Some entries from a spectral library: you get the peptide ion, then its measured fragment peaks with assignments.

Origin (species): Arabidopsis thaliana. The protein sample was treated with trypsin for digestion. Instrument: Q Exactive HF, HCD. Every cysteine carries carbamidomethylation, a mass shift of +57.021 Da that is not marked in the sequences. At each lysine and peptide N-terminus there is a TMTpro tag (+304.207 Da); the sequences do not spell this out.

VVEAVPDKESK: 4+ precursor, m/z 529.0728
(102.056 | 19.15) [immonium E] | (110.072 | 13.96) | (120.081 | 5.67) | (136.076 | 12.55) | (175.119 | 9.02) | (185.092 | 12.51) [internal PD-28] | (213.087 | 14.43) [internal PD] | (230.171 | 21.62) |
(232.177 | 3.96) | (262.141 | 4.94) | (305.214 | 34.72) [tag ion] | (316.701 | 4.13) | (323.198 | 10.49) | (376.288 | 14.36) [a1] | (387.720 | 4.11) | (388.288 | 24.38) |
(392.246 | 5.62) | (404.283 | 49.39) [b1] | (405.314 | 3.56) | (426.220 | 4.31) | (437.930 | 8.17) [y6(3+)] | (451.320 | 36.04) [y1] | (503.352 | 36.28) [b2] | (505.329 | 6.37) |
(508.342 | 6.02) | (523.274 | 23.22) | (538.352 | 23.13) [y2] | (548.333 | 3.88) [internal DK] | (550.352 | 16.33) [y4(2+)] | (562.352 | 5.42) [internal KE] | (565.362 | 3.80) | (588.368 | 6.26) |
(604.400 | 6.63) [a3] | (606.379 | 12.24) | (607.866 | 15.49) [y5(2+)] | (622.343 | 3.96) | (631.392 | 6.42) | (632.394 | 100.00) [b3] | (645.389 | 3.31) [internal PDK] | (649.382 | 3.78) [y3-18] |
(655.891 | 6.05) | (656.392 | 56.25) [y6(2+)] | (667.394 | 10.37) [y3] | (675.436 | 8.62) [a4] | (677.379 | 4.14) [internal DKE] | (702.428 | 5.87) | (703.431 | 89.01) [b4] | (719.462 | 3.85) |
(737.368 | 3.56) | (774.435 | 4.79) [internal PDKE] | (802.499 | 10.57) [b5] | (885.581 | 3.25) | (900.492 | 4.57) | (901.481 | 9.43) | (902.485 | 9.46) | (943.579 | 3.31) |
(944.578 | 4.34) | (963.532 | 7.36) | (1151.646 | 3.45) | (1152.644 | 4.54) | (1153.649 | 5.26) | (1154.651 | 9.34) | (1155.655 | 10.30) | (1156.659 | 14.94)
Certainty: 0.99

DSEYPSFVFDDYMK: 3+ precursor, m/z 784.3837
(103.055 | 4.57) | (119.049 | 1.85) | (120.077 | 1.98) | (120.081 | 100.00) [immonium F] | (136.076 | 40.11) [immonium Y] | (157.097 | 4.87) [internal PS-28] | (167.081 | 23.23) [internal PS-18] | (185.092 | 8.97) [internal PS] |
(217.096 | 1.67) [internal SF-18] | (219.113 | 1.53) | (219.149 | 11.02) [internal FV-28] | (230.170 | 10.05) | (232.177 | 2.29) | (235.108 | 4.14) [internal SF] | (247.144 | 5.01) [internal FV] | (251.102 | 3.45) |
(263.102 | 6.28) [internal FD] | (286.154 | 3.68) | (304.165 | 4.79) | (305.214 | 7.14) [tag ion] | (314.149 | 9.97) [internal PSF-18] | (330.145 | 3.27) | (332.160 | 7.59) [internal PSF] | (362.171 | 1.69) [internal VFD] |
(378.129 | 12.70) [internal FDD] | (388.287 | 3.75) | (400.193 | 1.72) | (403.233 | 3.58) | (420.241 | 11.52) [b1] | (431.228 | 2.94) [internal PSFV] | (448.719 | 2.02) | (450.317 | 2.54) |
(451.319 | 57.08) [y1] | (477.199 | 1.72) [internal SEYP] | (483.230 | 3.42) | (507.273 | 5.59) [b2] | (508.341 | 1.61) | (513.197 | 1.52) | (556.764 | 1.57) | (581.358 | 2.20) |
(582.360 | 43.14) [y2] | (608.320 | 7.86) [a3] | (618.305 | 2.75) [b3-18] | (635.313 | 3.20) | (636.315 | 62.89) [b3] | (745.422 | 13.83) [y3] | (771.383 | 17.88) [a4] | (781.367 | 3.57) [b4-18] |
(798.376 | 4.05) | (799.377 | 85.64) [b4] | (808.349 | 1.57) | (860.449 | 7.63) [y4] | (896.430 | 2.12) [b5] | (955.467 | 2.51) [a6] | (964.447 | 1.61) | (965.451 | 32.10) [b6-18] |
(975.475 | 7.72) [y5] | (983.462 | 17.40) [b6] | (1084.523 | 1.63) | (1102.535 | 5.40) [a7] | (1112.520 | 4.85) [b7-18] | (1122.543 | 5.52) [y6] | (1130.530 | 9.03) [b7] | (1229.598 | 3.40) [b8]
Certainty: 0.99

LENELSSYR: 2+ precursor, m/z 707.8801
(102.055 | 28.83) [immonium E] | (110.072 | 36.79) | (112.087 | 8.67) [immonium R-17] | (120.081 | 20.08) | (136.076 | 34.99) [immonium Y] | (157.133 | 7.18) | (158.092 | 18.14) [y1-17] | (173.149 | 8.18) |
(175.119 | 83.51) [y1] | (185.129 | 14.13) | (199.071 | 9.04) | (217.081 | 7.15) | (219.344 | 7.33) | (223.107 | 8.50) | (226.155 | 7.38) | (230.170 | 96.45) |
(232.177 | 20.39) | (244.093 | 13.14) | (246.156 | 9.77) | (301.782 | 9.80) | (305.214 | 54.96) [tag ion] | (321.155 | 9.84) [y2-17] | (374.213 | 11.16) | (388.288 | 21.20) |
(390.302 | 10.20) [a1] | (404.280 | 10.64) | (418.298 | 22.67) [b1] | (419.257 | 31.44) | (425.211 | 7.30) [y3] | (434.254 | 7.73) | (451.320 | 100.00) | (463.281 | 8.89) |
(490.328 | 7.80) | (518.325 | 50.65) | (522.354 | 7.93) | (547.342 | 15.08) [b2] | (548.371 | 9.31) | (570.796 | 12.19) | (580.361 | 12.51) | (606.341 | 14.95) |
(617.394 | 37.29) | (625.331 | 24.81) [y5] | (661.384 | 12.13) [b3] | (689.416 | 9.23) | (730.481 | 12.37) | (790.424 | 27.56) [b4] | (815.439 | 11.95) | (863.917 | 10.96) |
(868.416 | 26.03) [y7] | (914.510 | 7.21) | (984.500 | 10.90) | (997.456 | 13.03) [y8] | (1130.598 | 9.37) | (1185.606 | 12.13) | (1237.615 | 9.29) | (1239.622 | 9.66) |
(1240.605 | 22.84) | (1242.609 | 20.79) | (1243.631 | 10.53) | (1254.614 | 24.38) | (1255.614 | 38.83) | (1257.623 | 66.19) | (1258.627 | 75.12) | (1259.630 | 95.63)
Certainty: 0.99

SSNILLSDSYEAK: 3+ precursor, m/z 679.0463
(102.056 | 3.64) [immonium E] | (119.050 | 2.69) | (120.081 | 2.86) | (136.076 | 46.63) [immonium Y] | (155.082 | 2.47) | (173.129 | 2.29) [internal LS-28] | (175.119 | 2.41) | (199.108 | 2.61) |
(199.181 | 4.58) [internal IL-28] | (201.124 | 4.96) [internal LS] | (203.067 | 8.44) [internal SD] | (223.108 | 11.63) [internal SY-28] | (227.103 | 3.74) | (227.176 | 3.74) [internal IL] | (230.171 | 20.51) | (232.177 | 4.73) |
(251.103 | 4.02) [internal SY] | (265.119 | 4.55) [internal YE-28] | (272.088 | 8.06) [internal SDS-18] | (290.098 | 5.95) [internal SDS] | (293.113 | 5.81) [internal YE] | (297.165 | 2.59) | (298.140 | 3.05) | (305.214 | 14.89) [tag ion] |
(353.707 | 11.65) | (385.172 | 3.02) | (388.288 | 6.30) | (392.247 | 6.83) [b1] | (407.156 | 3.24) | (410.249 | 10.75) | (418.299 | 5.27) | (420.241 | 7.64) |
(450.318 | 3.22) | (451.320 | 60.94) [y1] | (479.279 | 4.57) [b2] | (519.347 | 2.60) | (521.355 | 3.10) | (522.358 | 52.93) [y2] | (548.375 | 2.46) | (552.368 | 2.95) |
(563.311 | 4.88) | (564.404 | 3.48) | (565.328 | 4.51) [a3] | (567.309 | 2.81) | (575.311 | 3.15) [b3-18] | (586.277 | 3.81) | (592.319 | 5.29) | (593.322 | 89.55) [b3] |
(633.389 | 7.42) [y3-18] | (651.401 | 29.71) [y3] | (682.411 | 2.59) | (705.404 | 6.68) | (706.405 | 100.00) [b4] | (790.500 | 3.71) | (791.498 | 4.52) [a5] | (814.463 | 7.75) [y4] |
(818.488 | 3.46) | (819.490 | 50.44) [b5] | (901.495 | 4.58) [y5] | (932.574 | 8.73) [b6] | (1103.553 | 2.48) [y7] | (1200.682 | 2.44) | (1201.688 | 3.71) | (1203.661 | 3.22) [b9-18]
Certainty: 0.99

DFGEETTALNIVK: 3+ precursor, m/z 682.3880
(102.055 | 42.99) [immonium E] | (120.081 | 8.41) [immonium F] | (136.076 | 7.46) | (157.133 | 4.61) [internal AL-28] | (159.091 | 4.41) | (167.081 | 17.65) | (173.092 | 4.96) [internal TA] | (183.113 | 4.07) |
(185.092 | 15.64) | (185.128 | 4.07) [internal AL] | (187.071 | 10.55) [internal GE] | (195.076 | 9.43) | (199.108 | 5.29) | (200.139 | 13.37) [internal LN-28] | (213.087 | 7.45) | (227.102 | 6.43) |
(228.134 | 15.16) [internal LN] | (230.170 | 15.20) | (241.082 | 5.14) [internal EE-18] | (259.093 | 4.67) [internal EE] | (272.171 | 11.13) | (278.113 | 5.47) | (296.123 | 7.40) | (299.171 | 3.97) [internal ALN] |
(305.214 | 12.05) [tag ion] | (312.669 | 4.93) | (377.190 | 11.96) | (388.287 | 5.36) | (420.240 | 21.30) [b1] | (441.711 | 11.80) | (450.316 | 4.54) | (451.319 | 83.15) [y1] |
(483.229 | 12.78) | (492.235 | 5.49) | (511.740 | 5.42) | (515.350 | 3.69) | (515.743 | 5.71) | (524.748 | 56.40) | (533.754 | 25.27) | (549.385 | 6.61) |
(550.388 | 100.00) [y2] | (567.309 | 26.90) [b2] | (569.271 | 7.93) | (572.372 | 11.89) | (604.361 | 5.64) | (624.330 | 37.82) [b3] | (663.471 | 15.93) [y3] | (725.377 | 6.85) [a4] |
(752.369 | 5.25) | (753.372 | 84.81) [b4] | (760.488 | 3.78) [y4-17] | (775.407 | 5.14) | (777.514 | 17.04) [y4] | (854.419 | 5.70) [a5] | (882.414 | 44.58) [b5] | (887.514 | 7.65) |
(890.596 | 4.02) [y5] | (933.477 | 5.84) | (965.451 | 12.12) [b6-18] | (983.460 | 10.05) [b6] | (1066.498 | 13.38) [b7-18] | (1084.511 | 7.57) [b7] | (1137.537 | 6.79) [b8-18] | (1155.547 | 11.18) [b8]
Certainty: 0.99